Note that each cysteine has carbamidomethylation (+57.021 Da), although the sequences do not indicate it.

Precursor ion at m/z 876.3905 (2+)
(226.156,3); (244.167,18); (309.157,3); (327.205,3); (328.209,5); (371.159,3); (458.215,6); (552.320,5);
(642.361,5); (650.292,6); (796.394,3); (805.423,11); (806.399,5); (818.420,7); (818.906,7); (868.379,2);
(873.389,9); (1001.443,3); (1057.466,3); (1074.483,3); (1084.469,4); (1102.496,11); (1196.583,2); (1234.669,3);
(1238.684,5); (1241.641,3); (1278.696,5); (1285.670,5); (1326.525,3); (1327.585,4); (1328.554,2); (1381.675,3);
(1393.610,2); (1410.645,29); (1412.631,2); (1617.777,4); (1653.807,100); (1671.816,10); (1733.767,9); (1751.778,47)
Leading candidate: RWDQTADQTPGAT[+79.9663]PK
Conf.: probable, 90%
Modifications: phosphorylation on T13; Chemical formula: C71H111N22O28P; Calculated mass: 1750.7676 Da; Mass error: -0.6 ppm; Intensity explained: 41%; Bonds covered: 6 of 14; From protein: Splicing factor 3B subunit 1 (SF3B1, O75533); Protein positions: 199-213; Protein's organism: Homo sapiens
Peak labels: 1751.778 -> parent; 1410.645 -> b13-H3PO4; 244.167 -> y2; 1102.496 -> b9; 873.389 -> b7; 458.215 -> b3; 650.292 -> y6; 552.320 -> y6-H3PO4; 1327.585 -> b12; 1084.469 -> b9-H2O; 226.156 -> y2-H2O; 327.205 -> y3-H3PO4; 1001.443 -> b8; 1196.583 -> y12-H3PO4

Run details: Species: Homo sapiens. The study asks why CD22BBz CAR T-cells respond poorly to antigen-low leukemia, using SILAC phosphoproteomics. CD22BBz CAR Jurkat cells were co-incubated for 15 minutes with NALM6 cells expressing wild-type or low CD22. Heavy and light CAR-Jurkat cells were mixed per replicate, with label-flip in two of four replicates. Enzyme: trypsin. The instrument was Q Exactive HF-X. Where isotope peaks gave a fragment's charge, it was converted to its singly charged m/z.